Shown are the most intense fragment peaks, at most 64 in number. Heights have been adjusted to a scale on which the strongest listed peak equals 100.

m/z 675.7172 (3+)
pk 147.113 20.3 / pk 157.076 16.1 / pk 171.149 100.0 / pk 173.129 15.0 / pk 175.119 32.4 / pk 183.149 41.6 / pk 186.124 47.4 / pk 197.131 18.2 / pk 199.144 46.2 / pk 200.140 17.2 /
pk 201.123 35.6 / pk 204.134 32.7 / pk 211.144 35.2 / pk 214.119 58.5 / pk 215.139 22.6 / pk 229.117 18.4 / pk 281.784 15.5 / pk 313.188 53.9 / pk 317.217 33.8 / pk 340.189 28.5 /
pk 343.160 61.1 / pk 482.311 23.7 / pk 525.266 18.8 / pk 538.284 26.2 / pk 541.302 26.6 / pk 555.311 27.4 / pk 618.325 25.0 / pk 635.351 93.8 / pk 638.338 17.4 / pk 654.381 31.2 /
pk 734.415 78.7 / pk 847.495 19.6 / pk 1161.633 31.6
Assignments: {"147.11": "y(1)", "171.15": "a(2)", "183.15": "int. LP-CO", "186.12": "y(2)-H2O", "199.14": "b(2)", "201.12": "int. VE-CO", "204.13": "y(2)", "211.14": "int. LP", "214.12": "int. VN", "229.12": "int. VE", "313.19": "b(3)", "317.22": "y(3)", "340.19": "int. ELP", "343.16": "int. NVE", "525.27": "int. PIEAN", "541.30": "b(5)", "618.33": "y(5)-NH3", "635.35": "y(5)", "654.38": "b(6)", "734.42": "y(6)", "847.50": "y(7)", "1161.63": "y(10)"}
Candidate: VVNVELPIEANLVW(kyn)QLGK
Assignment confidence: high, 90%
Molecular formula: C93H153N23O27 | Precursor error: -0.4 ppm | Cleavages seen: 11 of 17

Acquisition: The sample was obtained from Homo sapiens. The sample: material: cells; extract: streptavidin pull-down of biotinylated proteins. The peptides come from proteins digested with trypsin. Acquisition instrument: Q Exactive HF. Fragments with a clear isotope pattern were recalculated as singly charged ions.